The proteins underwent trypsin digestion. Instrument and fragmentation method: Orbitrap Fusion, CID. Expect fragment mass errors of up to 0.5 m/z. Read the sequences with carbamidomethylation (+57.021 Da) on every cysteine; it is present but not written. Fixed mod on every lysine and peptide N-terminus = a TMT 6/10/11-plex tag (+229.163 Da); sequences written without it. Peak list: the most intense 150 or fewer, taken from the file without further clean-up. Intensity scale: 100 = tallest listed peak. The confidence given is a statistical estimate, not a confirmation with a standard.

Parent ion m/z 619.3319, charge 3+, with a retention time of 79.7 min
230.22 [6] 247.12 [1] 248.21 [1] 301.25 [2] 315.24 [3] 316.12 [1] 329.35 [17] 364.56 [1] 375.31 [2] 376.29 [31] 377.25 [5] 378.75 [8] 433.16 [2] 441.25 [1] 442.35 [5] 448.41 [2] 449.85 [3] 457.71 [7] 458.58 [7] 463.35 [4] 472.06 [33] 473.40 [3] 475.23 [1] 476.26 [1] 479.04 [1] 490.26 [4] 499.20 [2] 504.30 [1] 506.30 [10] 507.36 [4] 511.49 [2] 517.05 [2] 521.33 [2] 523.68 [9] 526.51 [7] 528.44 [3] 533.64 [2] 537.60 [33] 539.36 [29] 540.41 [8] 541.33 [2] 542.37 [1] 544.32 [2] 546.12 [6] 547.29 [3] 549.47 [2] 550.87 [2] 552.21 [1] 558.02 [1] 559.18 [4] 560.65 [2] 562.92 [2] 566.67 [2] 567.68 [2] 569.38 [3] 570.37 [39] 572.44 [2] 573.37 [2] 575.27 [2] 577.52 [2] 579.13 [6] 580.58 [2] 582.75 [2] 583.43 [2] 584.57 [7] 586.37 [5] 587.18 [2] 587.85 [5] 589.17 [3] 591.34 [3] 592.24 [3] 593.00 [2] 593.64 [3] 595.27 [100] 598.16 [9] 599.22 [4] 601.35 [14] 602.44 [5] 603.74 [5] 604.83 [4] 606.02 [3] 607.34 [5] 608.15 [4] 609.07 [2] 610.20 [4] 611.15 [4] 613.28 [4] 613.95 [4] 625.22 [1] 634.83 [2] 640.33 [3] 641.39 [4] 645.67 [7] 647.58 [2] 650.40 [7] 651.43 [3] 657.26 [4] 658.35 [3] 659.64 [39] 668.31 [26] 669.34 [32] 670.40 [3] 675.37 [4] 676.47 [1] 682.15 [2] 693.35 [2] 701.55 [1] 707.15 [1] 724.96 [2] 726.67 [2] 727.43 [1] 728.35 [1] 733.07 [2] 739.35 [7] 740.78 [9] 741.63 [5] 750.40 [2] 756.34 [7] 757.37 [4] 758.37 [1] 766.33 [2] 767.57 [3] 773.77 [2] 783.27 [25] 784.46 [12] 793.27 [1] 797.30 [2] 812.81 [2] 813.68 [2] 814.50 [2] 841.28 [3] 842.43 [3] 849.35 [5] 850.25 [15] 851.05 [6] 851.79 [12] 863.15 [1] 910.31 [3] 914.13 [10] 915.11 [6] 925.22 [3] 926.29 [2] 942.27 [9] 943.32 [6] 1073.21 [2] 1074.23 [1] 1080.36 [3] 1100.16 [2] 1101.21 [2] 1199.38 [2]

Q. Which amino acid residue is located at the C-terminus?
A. K, lysine.

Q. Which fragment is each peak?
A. 376.29 is y(1) +K, 539.36 is y(2) +Y, 668.31 is y(3) +E, 783.27 is y(4) +D, 657.26 is b(4), 329.35 is b(4)^2+, 756.34 is b(5) +V, 942.27 is b(6) +W, 472.06 is b(6)^2+, 537.60 is b(7)^2+ +M, 595.27 is b(8)^2+ +D, 659.64 is b(9)^2+ +E, 740.78 is b(10)^2+ +Y, 377.25 is y(1) 13C, 540.41 is y(2) 13C, 757.37 is b(5) 13C, 784.46 is y(4) 13C, 943.32 is b(6) 13C

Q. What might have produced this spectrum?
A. RAAEVWMDEYK (prob. 99%)

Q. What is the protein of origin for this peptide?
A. Polypeptide N-acetylgalactosaminyltransferase 4 (GALNT4, Q8N4A0), residues 381 to 391 (shared; other genes: 1).